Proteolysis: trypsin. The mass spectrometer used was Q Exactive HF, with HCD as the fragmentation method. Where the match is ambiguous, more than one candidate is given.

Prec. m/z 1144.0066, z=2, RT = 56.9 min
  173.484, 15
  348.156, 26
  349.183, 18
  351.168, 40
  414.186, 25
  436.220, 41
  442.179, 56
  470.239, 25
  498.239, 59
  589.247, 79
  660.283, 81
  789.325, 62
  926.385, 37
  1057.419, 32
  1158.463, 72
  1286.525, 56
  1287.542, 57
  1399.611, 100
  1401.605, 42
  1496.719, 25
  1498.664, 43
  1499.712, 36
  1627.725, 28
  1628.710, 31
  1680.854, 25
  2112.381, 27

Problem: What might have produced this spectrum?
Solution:
#1 [Gln->pyro-Glu]-QGLC[Carbamidomethyl]FAEVLQTMC[Carbamidomethyl]QMASSSR: 0.99

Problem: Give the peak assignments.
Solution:
ion	m/z
y12+	1399.611
b6+	660.283
b5+	589.247
y10+	1158.463
b7+	789.325
b4+	442.179
y11+	1286.525
y13+	1498.664
y4+	436.220
y8+	926.385
y9+	1057.419
y14+	1627.725
FAE internal	348.156
y3+	349.183